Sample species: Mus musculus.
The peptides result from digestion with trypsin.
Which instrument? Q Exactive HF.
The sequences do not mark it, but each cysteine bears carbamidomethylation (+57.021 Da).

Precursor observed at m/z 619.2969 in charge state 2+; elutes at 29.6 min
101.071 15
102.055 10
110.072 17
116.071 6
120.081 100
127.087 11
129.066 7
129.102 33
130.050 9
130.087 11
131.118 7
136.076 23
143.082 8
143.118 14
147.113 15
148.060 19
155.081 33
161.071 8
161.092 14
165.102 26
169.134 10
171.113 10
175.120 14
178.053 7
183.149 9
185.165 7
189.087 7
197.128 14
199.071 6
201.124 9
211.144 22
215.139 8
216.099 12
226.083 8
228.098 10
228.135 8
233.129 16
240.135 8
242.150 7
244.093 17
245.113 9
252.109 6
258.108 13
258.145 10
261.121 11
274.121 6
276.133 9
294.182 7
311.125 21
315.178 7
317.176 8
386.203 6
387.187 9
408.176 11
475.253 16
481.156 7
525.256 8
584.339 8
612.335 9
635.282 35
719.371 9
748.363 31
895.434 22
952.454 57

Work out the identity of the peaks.
147.11 = y1; 475.25 = y4; 635.28 = y5; 748.36 = y6; 895.43 = y7; 952.45 = y8; 525.26 = y9^2; 189.09 = b2; 129.10 = y1-H2O; 130.09 = y1-NH3; 386.20 = y3-H2O; 387.19 = y3-NH3; 161.09 = a2; 258.15 = a3; 101.07 = immonium Q; 102.06 = immonium E; 120.08 = immonium F

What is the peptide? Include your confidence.
TSPGFLCAQEK
Estimated probability: 0.99
Other candidates: none close

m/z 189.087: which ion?
The peak at m/z 189.087 is b2: the first 2 residues (TS), charge 1+.

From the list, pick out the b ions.
b2.